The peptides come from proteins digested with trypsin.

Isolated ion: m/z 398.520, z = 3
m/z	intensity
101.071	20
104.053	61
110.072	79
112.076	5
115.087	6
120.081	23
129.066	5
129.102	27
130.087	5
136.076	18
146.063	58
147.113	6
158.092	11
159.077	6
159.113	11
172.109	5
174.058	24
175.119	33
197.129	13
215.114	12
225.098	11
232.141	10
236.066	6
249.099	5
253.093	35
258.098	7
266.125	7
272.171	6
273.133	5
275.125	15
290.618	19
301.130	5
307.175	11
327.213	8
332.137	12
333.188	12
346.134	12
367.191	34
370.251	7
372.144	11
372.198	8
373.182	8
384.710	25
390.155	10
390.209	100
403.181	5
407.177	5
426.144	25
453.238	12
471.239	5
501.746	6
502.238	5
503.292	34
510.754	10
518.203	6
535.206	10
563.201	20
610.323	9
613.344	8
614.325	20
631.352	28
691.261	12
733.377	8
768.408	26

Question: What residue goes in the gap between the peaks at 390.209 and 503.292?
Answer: Gap: 113.083 | Match: leucine or isoleucine (L/I) | Residue mass: 113.084

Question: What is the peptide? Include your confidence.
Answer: (ac)-MDHHQLGTGR
Estimated probability: 0.99

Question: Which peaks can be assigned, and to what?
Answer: 101.071: Imm-Q | 104.053: Imm-M | 110.072: Imm-H | 146.063: a1+ | 158.092: y1-NH3+ | 159.077: int(GT) | 174.058: b1+ | 175.119: y1+ | 215.114: y2-NH3+ | 225.098: int(DH-CO) | 232.141: y2+ | 253.093: int(DH) | 266.125: int(HQ) | 275.125: int(HH) | 307.175: y6-H2O++ | 333.188: y3+ | 346.134: b5++ | 372.198: y4-H2O+ | 373.182: y4-NH3+ | 384.710: y7++ | 390.155: int(DHH) | 390.209: y4+ | 403.181: int(HHQ) | 426.144: b3+ | 453.238: y8++ | 501.746: y9-H2O++ | 502.238: y9-NH3++ | 503.292: y5+ | 510.754: y9++ | 535.206: a4+ | 563.201: b4+ | 613.344: y6-H2O+ | 614.325: y6-NH3+ | 631.352: y6+ | 691.261: b5+ | 768.408: y7+

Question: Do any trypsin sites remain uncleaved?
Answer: No site was missed.